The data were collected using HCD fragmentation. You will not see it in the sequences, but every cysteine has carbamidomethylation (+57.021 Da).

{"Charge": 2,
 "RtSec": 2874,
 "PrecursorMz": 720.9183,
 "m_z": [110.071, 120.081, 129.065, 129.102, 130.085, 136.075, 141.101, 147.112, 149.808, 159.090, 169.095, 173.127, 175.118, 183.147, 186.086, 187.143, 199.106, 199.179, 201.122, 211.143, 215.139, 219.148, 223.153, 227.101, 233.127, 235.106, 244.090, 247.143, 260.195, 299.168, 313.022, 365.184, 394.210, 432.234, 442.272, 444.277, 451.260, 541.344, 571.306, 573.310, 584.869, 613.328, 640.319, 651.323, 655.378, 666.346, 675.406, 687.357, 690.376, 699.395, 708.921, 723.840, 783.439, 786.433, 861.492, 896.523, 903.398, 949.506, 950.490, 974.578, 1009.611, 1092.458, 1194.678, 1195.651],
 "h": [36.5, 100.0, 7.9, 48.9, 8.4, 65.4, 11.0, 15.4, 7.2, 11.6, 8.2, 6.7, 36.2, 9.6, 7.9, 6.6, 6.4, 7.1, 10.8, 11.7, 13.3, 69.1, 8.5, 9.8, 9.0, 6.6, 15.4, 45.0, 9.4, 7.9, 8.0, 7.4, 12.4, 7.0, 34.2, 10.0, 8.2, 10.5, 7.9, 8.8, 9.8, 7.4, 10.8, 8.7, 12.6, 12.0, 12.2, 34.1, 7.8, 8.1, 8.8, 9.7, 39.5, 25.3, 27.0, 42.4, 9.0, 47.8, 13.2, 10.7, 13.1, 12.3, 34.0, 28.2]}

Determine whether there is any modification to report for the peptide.
Nope.

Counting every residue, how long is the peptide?
The peptide has 13 residues.

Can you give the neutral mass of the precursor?
It comes to 1439.822 Da, via (m/z − 1.00728) × 2.

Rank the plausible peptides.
{"FVGQLIQNVGPIR": 0.99}

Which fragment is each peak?
120.08 [F immonium], 175.12 [y1], 219.15 [a2], 247.14 [b2], 299.17 [internal GQL], 442.27 [y4], 541.34 [y5], 655.38 [y6], 783.44 [y7], 786.43 [b7], 896.52 [y8], 1009.61 [y9], 1194.68 [y11]